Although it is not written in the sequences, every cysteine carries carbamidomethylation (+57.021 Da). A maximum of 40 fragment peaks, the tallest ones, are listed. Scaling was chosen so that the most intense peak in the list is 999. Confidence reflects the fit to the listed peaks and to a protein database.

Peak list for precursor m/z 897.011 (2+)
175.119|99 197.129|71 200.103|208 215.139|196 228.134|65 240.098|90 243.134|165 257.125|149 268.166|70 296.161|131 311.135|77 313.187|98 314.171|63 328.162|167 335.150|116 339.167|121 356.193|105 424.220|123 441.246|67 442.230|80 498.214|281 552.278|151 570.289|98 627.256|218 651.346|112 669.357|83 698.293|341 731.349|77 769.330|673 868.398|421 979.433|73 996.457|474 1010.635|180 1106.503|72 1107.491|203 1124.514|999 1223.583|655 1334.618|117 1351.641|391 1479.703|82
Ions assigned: nothing assigned
Call: unidentified

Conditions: Species in the dataset: Escherichia coli and Homo sapiens. Recorded for this sample: strain: A549; material: cells; treatment: no fixation; dose: 1 mM labeling reagent; time: 30 min labeling; medium: Ham's F-12K with 10% FBS. Protein cleavage by trypsin. Instrument: Orbitrap Eclipse (fragmentation by HCD).